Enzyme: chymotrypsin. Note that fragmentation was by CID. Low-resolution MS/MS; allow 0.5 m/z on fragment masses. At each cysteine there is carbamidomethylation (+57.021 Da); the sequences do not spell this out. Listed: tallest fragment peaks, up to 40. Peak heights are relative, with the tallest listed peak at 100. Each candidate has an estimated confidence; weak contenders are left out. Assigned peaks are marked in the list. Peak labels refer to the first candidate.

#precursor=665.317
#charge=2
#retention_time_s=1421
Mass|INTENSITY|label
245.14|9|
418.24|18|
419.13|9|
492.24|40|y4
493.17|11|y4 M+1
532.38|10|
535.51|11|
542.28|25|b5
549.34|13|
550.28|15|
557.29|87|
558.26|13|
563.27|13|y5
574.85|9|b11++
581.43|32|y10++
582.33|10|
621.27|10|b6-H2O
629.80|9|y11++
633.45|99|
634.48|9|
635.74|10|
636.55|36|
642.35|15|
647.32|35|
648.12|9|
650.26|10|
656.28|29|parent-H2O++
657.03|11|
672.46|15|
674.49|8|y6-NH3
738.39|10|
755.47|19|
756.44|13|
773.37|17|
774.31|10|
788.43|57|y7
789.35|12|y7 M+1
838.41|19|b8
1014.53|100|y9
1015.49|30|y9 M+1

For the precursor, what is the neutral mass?
Taking the proton mass 1.00728 off the m/z and then multiplying by 2 gives 1328.619 Da.

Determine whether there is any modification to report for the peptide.
Yes - oxidation on M3.

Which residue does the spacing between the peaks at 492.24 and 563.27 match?
Subtraction gives 71.03, which matches the residue mass of alanine (A) (71.04).

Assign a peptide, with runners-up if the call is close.
APM(ox)PEPQAPGRY
Estimated confidence: very strong

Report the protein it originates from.
Immunoglobulin heavy constant mu (IGHM, P01871), residues 381 to 392 (shared; other genes: 1).

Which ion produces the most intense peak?
The peak at m/z 1014.53 is assigned to y9, which represents the last 9 residues (PEPQAPGRY), charge 1+.